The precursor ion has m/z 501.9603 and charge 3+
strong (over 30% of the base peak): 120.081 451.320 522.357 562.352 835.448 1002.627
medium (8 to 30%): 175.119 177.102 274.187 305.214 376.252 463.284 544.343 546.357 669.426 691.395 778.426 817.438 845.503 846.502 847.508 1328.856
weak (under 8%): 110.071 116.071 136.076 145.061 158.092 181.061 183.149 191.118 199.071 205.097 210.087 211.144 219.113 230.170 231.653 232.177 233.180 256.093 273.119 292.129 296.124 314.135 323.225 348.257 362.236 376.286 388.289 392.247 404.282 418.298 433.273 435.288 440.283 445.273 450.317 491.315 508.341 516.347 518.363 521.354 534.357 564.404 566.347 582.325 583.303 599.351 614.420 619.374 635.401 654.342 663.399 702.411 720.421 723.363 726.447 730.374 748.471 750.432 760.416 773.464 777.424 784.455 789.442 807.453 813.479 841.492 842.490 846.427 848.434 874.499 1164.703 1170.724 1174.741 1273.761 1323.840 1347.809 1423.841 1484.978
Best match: [TMTpro]-ASVESGFAK[TMTpro] (prob. 0.99)
Modifications: a TMTpro tag on the N-terminus and a TMTpro tag on K9 | Elemental formula: C55[13C]14H112N12[15N]4O20 | Monoisotopic mass: 1502.8590 Da | Bond coverage: 8 of 8 | Protein: Ferroptosis suppressor protein 1 (Aifm2, D4AA14) | Taxon: Rattus norvegicus | Precursor neutral mass: 1502.859 Da | Residues whose order the peaks leave open: none
Peaks accounted for:
y1: 451.320
y2: 522.357
y3: 669.426
y4: 726.447
y5: 813.479
b1: 376.252
b2: 463.284
b3: 562.352
b4: 691.395
b5: 778.426
b6: 835.448
b2-H2O: 445.273
b3-H2O: 544.343
b5-H2O: 760.416
b6-H2O: 817.438
a1: 348.257
a2: 435.288
a3: 534.357
a4: 663.399
a5: 750.432
a6: 807.453
SG internal: 145.061
GF-CO internal: 177.102
FA-CO internal: 191.118
GF internal: 205.097
FA internal: 219.113
SGF internal: 292.129
immonium F: 120.081
tag ion: 305.214

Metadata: Source organism: Rattus norvegicus. Sample details: material: hippocampus; time: young adult (8 weeks old at start); tmt mix: ethanol gavage and water gavage rats; fraction: 4. Protease: trypsin. The mass spectrometer used for acquisition was Q Exactive HF.